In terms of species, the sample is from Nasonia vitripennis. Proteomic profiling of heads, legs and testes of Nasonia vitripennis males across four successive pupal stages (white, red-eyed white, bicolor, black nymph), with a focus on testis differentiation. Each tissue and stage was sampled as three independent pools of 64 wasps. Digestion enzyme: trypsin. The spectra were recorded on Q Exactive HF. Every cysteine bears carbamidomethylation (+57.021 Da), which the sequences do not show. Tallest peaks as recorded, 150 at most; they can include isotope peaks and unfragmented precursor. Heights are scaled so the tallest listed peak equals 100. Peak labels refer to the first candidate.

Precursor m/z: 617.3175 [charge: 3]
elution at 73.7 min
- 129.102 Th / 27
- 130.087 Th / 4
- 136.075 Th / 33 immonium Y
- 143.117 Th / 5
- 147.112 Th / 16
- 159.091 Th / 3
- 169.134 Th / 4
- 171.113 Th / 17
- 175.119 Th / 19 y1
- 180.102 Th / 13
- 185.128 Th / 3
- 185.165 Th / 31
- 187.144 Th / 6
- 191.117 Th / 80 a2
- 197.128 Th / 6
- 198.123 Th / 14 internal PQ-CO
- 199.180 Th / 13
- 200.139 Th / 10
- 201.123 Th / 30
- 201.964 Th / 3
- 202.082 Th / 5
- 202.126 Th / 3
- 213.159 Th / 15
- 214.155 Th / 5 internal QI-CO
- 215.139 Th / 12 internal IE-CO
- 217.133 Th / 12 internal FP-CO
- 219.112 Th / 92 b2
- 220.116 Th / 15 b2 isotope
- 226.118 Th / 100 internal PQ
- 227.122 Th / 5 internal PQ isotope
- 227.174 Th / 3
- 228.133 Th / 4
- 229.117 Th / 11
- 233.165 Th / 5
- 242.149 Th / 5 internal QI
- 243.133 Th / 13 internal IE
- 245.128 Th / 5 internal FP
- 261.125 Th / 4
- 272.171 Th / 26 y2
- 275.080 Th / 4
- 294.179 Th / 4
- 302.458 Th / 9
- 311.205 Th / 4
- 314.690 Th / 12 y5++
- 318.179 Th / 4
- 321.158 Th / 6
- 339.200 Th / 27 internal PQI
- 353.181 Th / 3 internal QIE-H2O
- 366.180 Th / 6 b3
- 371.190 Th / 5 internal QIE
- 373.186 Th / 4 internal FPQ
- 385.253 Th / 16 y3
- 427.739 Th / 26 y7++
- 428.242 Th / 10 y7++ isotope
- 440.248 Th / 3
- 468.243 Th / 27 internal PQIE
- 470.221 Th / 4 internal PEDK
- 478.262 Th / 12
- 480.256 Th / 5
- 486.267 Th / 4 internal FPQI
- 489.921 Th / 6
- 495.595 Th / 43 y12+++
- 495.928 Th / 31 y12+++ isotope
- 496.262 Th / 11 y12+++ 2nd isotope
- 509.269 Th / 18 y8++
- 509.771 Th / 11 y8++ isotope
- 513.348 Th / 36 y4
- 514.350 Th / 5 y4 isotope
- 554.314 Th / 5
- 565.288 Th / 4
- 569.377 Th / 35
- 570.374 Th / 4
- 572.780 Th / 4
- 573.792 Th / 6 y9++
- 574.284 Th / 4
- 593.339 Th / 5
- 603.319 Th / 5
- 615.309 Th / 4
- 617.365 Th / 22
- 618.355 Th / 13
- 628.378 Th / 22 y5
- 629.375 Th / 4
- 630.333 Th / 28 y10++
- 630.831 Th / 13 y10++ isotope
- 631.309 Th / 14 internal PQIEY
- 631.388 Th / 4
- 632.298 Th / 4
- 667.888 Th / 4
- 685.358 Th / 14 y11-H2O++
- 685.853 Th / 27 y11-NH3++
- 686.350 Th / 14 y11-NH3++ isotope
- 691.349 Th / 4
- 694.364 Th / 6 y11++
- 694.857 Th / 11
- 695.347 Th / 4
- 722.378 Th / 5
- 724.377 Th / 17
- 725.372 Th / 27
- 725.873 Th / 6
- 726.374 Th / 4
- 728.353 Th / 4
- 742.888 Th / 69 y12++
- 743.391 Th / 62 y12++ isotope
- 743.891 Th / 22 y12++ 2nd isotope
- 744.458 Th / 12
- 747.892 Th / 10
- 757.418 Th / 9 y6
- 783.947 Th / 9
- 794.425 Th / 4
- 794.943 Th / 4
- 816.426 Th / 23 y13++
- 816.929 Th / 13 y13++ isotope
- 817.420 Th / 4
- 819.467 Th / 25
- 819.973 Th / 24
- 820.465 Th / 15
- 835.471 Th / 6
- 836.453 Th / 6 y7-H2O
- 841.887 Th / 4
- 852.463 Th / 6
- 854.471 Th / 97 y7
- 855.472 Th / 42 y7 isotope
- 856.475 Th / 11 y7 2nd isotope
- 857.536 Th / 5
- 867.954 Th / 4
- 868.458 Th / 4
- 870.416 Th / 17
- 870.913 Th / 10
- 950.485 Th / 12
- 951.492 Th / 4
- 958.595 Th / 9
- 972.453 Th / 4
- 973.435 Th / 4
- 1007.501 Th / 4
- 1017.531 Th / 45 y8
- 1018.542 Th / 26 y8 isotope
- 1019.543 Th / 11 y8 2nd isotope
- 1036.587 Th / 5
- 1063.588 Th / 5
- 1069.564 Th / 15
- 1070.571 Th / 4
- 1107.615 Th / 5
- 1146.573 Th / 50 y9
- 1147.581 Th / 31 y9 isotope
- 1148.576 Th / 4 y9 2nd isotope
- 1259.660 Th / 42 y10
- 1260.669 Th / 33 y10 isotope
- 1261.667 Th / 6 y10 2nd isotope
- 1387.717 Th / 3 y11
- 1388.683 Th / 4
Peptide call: FAFPQIEYPEDKLPR
Posterior probability: 90%
PTMs: none
Chemical formula: C88H128N20O24
Bond coverage: 13 of 14
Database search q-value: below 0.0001
Protein: Uncharacterized protein (A0A7M7TAN9)
Position in protein: 235-249
Protein's organism: Nasonia vitripennis
Stretches of unproven order: F1-A2